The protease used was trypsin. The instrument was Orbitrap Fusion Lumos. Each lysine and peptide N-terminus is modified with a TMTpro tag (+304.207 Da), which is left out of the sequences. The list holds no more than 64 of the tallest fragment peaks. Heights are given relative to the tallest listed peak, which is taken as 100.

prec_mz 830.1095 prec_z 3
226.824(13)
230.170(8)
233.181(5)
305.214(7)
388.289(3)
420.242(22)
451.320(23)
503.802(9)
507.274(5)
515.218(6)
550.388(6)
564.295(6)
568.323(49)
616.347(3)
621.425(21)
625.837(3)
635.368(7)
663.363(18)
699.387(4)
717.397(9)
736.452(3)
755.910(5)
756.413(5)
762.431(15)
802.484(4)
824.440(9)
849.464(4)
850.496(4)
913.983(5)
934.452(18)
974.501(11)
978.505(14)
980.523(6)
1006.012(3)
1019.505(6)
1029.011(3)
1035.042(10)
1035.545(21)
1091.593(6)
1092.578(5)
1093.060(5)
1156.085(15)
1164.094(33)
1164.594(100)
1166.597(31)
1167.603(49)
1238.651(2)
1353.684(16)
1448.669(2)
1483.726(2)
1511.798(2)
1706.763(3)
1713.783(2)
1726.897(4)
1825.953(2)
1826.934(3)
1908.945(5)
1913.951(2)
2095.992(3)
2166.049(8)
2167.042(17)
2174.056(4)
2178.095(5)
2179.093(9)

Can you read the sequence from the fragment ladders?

Since the precursor at m/z 830.1095 has charge 3+, its neutral mass is 2487.307 Da.

y ladder from the C-terminus, baseline water + proton = 19.018:
y1 451.320: +432.302 = K(+304.21)
y2 550.388: +99.068 = V
y3 621.425: +71.037 = A
y4 736.452: +115.027 = D
y5 850.496: +114.044 = N
y? 1726.897: +876.401 = residues not identified by this step
y? 1825.953: +99.056 = V
Remainder from the last y ion to MH+: 662.36 = residues not identified by this step

b series, reading in from the N-terminus, initial value a proton (1.007):
b1 420.242: +419.235 = D with the terminal +304.21
b2 507.274: +87.032 = S
b3 564.295: +57.021 = G
b4 663.363: +99.068 = V
b5 762.431: +99.068 = V
b6 849.464: +87.033 = S
b7 978.505: +129.041 = E
b8 1091.593: +113.088 = L/I
b9 1238.651: +147.058 = F
b10 1353.684: +115.033 = D

Joining the ladders at b 1353.684 and y 850.496: 285.14 = a gap that may be E + R, or V + W (this step gives no order)

Sequence with mass gaps: DSGVVSELFD[285.14 Da]NDAVK. L is written for L/I.

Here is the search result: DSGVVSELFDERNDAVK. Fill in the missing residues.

ER weighs 285.144, for the gap of 285.14.
Peptide mass: 2487.310 Da (calculated).

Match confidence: 0.99
Assignments: y(7)++ = 568.32 | y(1) = 451.32 | b(1) = 420.24 | y(3) = 621.43 | y(16)++ iso1 = 1035.55 | b(4) = 663.36 | b(14)++ = 934.45 | b(10) = 1353.68 | b(5) = 762.43 | b(7) = 978.51 | y(16)++ = 1035.04 | parent-NH3+++ = 824.44 | y(6)++ = 503.80 | intact tag = 305.21 | a(4) = 635.37 | b(3) = 564.30 | y(2) = 550.39 | b(16)++ = 1019.51 | int DERN = 515.22 | b(8) = 1091.59 | y(10)++ iso1 = 756.41 | b(2) = 507.27 | y(10)++ = 755.91 | y(12) = 1726.90 | y(5) = 850.50 | b(6) = 849.46 | y(8)++ = 625.84 | y(4) = 736.45 | b(9) = 1238.65 | y(13) = 1825.95